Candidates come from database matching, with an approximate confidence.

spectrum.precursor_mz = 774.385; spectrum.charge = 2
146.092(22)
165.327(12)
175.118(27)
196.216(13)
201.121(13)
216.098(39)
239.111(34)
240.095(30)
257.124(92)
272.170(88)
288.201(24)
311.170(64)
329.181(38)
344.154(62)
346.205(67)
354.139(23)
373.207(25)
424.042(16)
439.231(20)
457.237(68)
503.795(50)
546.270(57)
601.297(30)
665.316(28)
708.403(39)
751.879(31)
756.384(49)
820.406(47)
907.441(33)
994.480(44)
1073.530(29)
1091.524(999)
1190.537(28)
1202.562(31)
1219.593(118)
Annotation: 175.118 y1 | 272.170 y2 | 820.406 y8 | 907.441 y9 | 994.480 y10 | 1091.524 y11 | 546.270 y11²⁺ | 1219.593 y12 | 201.121 b2 | 329.181 b3 | 457.237 b4 | 1073.530 y11-H2O | 1202.562 y12-NH3 | 601.297 y12-H2O²⁺ | 665.316 y13-H2O²⁺ | 311.170 b3-H2O | 439.231 b4-H2O | 216.098 SQ internal | 257.124 QQ internal | 344.154 SQQ internal
Sequence: ISQQPSSSSSSSIPR
Probability: 0.99
Mods: none; Chemical formula: C62H106N20O26; Theoretical neutral mass: 1546.7587 Da; Cleavages seen: 8 of 14; From protein: Transcription factor bHLH147 (BHLH147, Q9LSN7); Species: Arabidopsis thaliana; Order not shown by the fragments: I1-S2, S8-I13

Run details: Sample origin: Arabidopsis thaliana. Recorded for this sample: strain: PSB-D cell culture; material: cell suspension culture cells. Enzyme used for proteolysis: trypsin. Instrument used: Q Exactive.